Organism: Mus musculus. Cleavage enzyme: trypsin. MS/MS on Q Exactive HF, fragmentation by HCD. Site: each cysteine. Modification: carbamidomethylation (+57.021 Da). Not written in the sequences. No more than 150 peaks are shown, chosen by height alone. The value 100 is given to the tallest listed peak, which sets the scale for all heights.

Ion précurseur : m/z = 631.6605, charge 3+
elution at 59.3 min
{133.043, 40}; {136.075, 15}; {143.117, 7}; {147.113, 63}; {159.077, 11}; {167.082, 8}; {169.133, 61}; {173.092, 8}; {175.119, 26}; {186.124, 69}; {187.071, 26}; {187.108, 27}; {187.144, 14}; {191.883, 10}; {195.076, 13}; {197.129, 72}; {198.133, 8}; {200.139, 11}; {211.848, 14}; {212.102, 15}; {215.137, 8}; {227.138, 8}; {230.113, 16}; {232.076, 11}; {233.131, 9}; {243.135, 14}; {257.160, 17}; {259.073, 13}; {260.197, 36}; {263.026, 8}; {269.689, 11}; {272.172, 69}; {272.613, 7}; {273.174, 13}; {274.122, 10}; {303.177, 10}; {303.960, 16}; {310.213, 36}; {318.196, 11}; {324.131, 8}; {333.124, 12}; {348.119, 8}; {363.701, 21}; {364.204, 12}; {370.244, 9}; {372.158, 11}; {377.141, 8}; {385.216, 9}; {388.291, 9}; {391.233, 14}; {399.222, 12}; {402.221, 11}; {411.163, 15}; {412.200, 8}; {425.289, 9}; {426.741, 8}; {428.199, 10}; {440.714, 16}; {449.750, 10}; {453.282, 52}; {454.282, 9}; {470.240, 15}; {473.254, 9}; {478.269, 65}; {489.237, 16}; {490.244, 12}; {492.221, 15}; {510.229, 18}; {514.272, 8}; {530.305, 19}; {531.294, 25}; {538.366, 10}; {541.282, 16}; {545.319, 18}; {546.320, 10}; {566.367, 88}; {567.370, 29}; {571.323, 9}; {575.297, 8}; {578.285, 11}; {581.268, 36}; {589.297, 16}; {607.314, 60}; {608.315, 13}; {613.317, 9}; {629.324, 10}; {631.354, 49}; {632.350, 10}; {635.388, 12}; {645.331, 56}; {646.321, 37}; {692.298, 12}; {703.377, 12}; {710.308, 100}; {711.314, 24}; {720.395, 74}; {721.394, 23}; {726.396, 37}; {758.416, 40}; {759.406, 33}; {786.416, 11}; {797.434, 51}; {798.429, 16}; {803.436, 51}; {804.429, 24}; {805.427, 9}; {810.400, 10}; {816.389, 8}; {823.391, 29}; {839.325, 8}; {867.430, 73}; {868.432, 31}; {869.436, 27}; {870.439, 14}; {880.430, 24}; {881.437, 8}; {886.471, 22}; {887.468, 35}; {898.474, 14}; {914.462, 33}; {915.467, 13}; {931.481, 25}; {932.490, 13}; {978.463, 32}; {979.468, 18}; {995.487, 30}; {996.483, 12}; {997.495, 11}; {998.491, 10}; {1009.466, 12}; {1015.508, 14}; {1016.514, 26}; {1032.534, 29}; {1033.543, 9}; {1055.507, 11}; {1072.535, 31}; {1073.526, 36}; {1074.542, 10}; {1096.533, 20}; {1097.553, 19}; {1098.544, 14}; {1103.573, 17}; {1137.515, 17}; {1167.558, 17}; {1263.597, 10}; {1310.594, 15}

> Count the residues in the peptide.
Length: 17 residues.

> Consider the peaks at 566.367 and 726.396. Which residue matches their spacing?
Measured gap 160.029 versus residue mass 160.031: a match to cysteine (C) with carbamidomethylation.

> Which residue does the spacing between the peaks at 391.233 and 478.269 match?
gap=87.036; residue=serine (S); residue mass=87.032

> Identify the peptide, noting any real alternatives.
AGKPVICATQM[+15.9949]LESMIK [secure, 99%]

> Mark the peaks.
147.113 y(1) +K | 260.197 y(2) +I | 391.233 y(3) +M | 478.269 y(4) +S | 607.314 y(5) +E | 720.395 y(6) +L | 867.430 y(7) +M[+15.9949] | 995.487 y(8) +Q | 1096.533 y(9) +T | 257.160 b(3) +AGK | 453.282 b(5) +PV | 566.367 b(6) +I | 726.396 b(7) +C | 363.701 b(7)(2+) | 797.434 b(8) +A | 399.222 b(8)(2+) | 898.474 b(9) +T | 449.750 b(9)(2+) | 589.297 y(5)-H2O | 703.377 y(6)-NH3 | 803.436 y(7)-CH4SO | 978.463 y(8)-NH3 | 489.237 y(8)-H2O(2+) | 1032.534 y(9)-CH4SO | 1103.573 y(10)-CH4SO | 1310.594 y(11)-NH3 | 810.400 y(14)-NH3(2+) | 578.285 b(11)-H2O(2+) | 425.289 a(5) | 310.213 int PVI | 333.124 int CAT | 348.119 int ESM | 470.240 int PVIC | 541.282 int PVICA | 133.043 imm. C(cam) | 364.204 b(7)(2+) M+1 | 454.282 b(5) M+1 | 567.370 b(6) M+1 | 608.315 y(5) M+1 | 721.394 y(6) M+1 | 868.432 y(7) M+1 | 869.436 y(7) M+2 | 870.439 y(7) M+3 | 979.468 y(8)-NH3 M+1 | 996.483 y(8) M+1 | 997.495 y(8) M+2 | 998.491 y(8) M+3 | 1033.543 y(9)-CH4SO M+1
Likely also present: HADSVAELGEQIDNLQR (3+, m/z 632.31): 175.119 y(1) | 303.177 y(2) | 324.131 b(3) | 411.163 b(4) | 510.229 b(5) | 530.305 y(4) | 581.268 b(6) | 645.331 y(5) | 710.308 b(7) | 758.416 y(6) | 823.391 b(8) | 886.471 y(7) | 1072.535 y(9) | 1137.515 b(11)